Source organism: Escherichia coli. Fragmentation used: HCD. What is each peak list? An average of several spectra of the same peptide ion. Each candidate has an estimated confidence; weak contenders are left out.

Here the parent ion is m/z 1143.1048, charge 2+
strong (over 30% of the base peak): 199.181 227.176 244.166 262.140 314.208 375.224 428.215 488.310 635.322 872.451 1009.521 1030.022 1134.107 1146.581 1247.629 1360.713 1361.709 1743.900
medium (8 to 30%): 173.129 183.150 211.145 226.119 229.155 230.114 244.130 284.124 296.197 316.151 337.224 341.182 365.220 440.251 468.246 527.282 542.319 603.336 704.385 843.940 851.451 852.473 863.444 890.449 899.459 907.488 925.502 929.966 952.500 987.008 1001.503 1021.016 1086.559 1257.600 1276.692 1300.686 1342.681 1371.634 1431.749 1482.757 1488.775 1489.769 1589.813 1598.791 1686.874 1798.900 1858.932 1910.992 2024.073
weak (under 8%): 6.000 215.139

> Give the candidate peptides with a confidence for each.
1. LLSLDGPTGALTHGTFTDLLDK - 99%

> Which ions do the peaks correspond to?
199.181: a2
215.139: int. LT
227.176: b2
230.114: int. TGA
244.130: y2-H2O
262.140: y2
296.197: b3-H2O
314.208: b3
316.151: int. SLD
375.224: y3
440.251: int. PTGAL
488.310: y4
542.319: b5
603.336: y5
704.385: y6
843.940: y16 2+
851.451: y7
863.444: y17-H2O 2+
872.451: y17 2+
890.449: b18-H2O 2+
899.459: b18 2+
907.488: b10-H2O
925.502: b10
929.966: y18 2+
952.500: y8
1009.521: y9
1021.016: y20-H2O 2+
1030.022: y20 2+
1086.559: y21 2+
1134.107: precursor-H2O 2+
1146.581: y10
1247.629: y11
1276.692: b13
1360.713: y12
1431.749: y13
1488.775: y14
1489.769: y14 isotope
1589.813: y15
1686.874: y16
1743.900: y17
1858.932: y18
1910.992: b19
2024.073: b20

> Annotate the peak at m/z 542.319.
The peak at m/z 542.319 is assigned to b5, which represents the first 5 residues (LLSLD), charge 1+.

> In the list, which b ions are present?
b2, b3, b5, b10, b13, b18, b19 and b20.

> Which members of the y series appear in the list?
y2, y3, y4, y5, y6, y7, y8, y9, y10, y11, y12, y13, y14, y15, y16, y17, y18, y20 and y21.

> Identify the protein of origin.
S-adenosylmethionine:tRNA ribosyltransferase-isomerase (queA, P0A7F9), residues 28 to 49.